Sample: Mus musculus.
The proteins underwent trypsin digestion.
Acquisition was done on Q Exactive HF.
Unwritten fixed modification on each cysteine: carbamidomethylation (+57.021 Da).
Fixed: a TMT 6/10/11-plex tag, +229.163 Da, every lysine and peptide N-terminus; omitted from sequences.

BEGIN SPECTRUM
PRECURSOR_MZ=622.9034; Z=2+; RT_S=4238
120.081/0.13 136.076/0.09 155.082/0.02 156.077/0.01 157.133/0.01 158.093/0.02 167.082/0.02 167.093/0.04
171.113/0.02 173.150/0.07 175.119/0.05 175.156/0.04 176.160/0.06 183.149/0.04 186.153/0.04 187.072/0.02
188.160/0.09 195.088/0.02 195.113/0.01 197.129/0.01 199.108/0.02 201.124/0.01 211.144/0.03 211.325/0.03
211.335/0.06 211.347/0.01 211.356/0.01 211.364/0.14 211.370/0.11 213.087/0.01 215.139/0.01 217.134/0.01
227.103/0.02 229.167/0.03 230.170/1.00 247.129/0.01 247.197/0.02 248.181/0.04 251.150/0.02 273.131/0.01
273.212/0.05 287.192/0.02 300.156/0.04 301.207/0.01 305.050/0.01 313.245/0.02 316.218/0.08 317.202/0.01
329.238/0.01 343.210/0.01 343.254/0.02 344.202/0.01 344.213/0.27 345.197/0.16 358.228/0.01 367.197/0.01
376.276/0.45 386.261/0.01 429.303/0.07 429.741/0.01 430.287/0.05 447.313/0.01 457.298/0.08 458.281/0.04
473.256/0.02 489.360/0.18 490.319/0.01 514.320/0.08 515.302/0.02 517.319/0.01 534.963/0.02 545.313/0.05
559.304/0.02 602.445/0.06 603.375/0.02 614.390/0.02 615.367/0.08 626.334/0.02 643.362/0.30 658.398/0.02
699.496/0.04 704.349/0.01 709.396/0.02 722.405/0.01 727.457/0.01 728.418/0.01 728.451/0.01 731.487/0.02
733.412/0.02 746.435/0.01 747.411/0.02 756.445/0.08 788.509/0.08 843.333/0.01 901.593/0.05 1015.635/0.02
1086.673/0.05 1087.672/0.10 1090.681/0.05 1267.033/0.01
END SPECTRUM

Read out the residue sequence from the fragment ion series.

A precursor at m/z 622.9034 with charge 2+ means a neutral mass of 1243.792 Da.

Series: y; read from: C-terminus; start: water plus a proton (19.018):
y1 376.276: +357.258 = K(+229.16)
y2 489.360: +113.084 = L/I
y3 602.445: +113.085 = L/I
y4 731.487: +129.042 = E
y5 788.509: +57.022 = G
y6 901.593: +113.084 = L/I
MH+ exceeds the last y ion by 343.21, corresponding to N with the terminal +229.16

b series from the N-terminal end, starting value H+ (1.007):
b1 344.213: +343.206 = N with the terminal +229.16
b2 457.298: +113.085 = L/I
b3 514.320: +57.022 = G
b4 643.362: +129.042 = E
b5 756.445: +113.083 = L/I
From the final b ion to the full peptide (MH+, water subtracted): 470.34 = possibly K(+229.16) + L/I

The assignment is NLGEILK, and calculation gives its mass as 1243.791 Da. The masses do not tell L from I, so that choice is not read from the ladders.

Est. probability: 0.95
Ions assigned: 230.17 is intact tag, 376.28 is y1, 643.36 is b4, 344.21 is b1, 489.36 is y2, 316.22 is a1, 788.51 is y5, 615.37 is a4, 756.45 is b5, 514.32 is b3, 457.30 is b2, 429.30 is a2, 602.45 is y3, 901.59 is y6, 300.16 is internal LGE, 626.33 is b4-NH3, 614.39 is precursor-NH3²⁺, 731.49 is y4, 728.45 is a5